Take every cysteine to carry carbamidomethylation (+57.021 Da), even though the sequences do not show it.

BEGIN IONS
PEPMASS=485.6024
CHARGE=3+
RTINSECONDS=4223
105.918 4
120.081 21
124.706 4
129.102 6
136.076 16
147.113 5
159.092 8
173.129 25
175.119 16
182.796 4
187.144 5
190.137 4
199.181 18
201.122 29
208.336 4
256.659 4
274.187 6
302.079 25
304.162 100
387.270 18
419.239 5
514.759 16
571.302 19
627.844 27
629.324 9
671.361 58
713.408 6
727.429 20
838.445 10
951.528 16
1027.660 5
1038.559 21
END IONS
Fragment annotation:
| m/z | ion |
|---|---|
| 175.119 | y1 |
| 304.162 | y2 |
| 629.324 | y5 |
| 514.759 | y8^2 |
| 571.302 | y9^2 |
| 627.844 | y10^2 |
| 671.361 | y11^2 |
| 201.122 | b2 |
| 173.129 | a2 |
First choice: LSLLNERPLDER
Confidence in the match: almost certain, 99%
Modifications: none
Calculated monoisotopic mass: 1453.7889 Da
Precursor mass error: -2.4 ppm
Explained intensity: 56%
From protein: Transcriptional regulator (BSQ49_10155, A0A3Q8CMK5)
Location: 217-228
Measured neutral mass: 1453.785 Da

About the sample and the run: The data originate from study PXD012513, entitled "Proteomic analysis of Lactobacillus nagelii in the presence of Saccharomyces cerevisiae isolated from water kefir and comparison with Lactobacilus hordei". The sample: organism: Liquorilactobacillus hordei; strain: TMW 1.1822; material: whole culture cells; treatment: none (single culture); time: 10 hour; medium: water kefir medium. Protease used: trypsin. Fragment spectra were generated by HCD and measured on Q Exactive HF.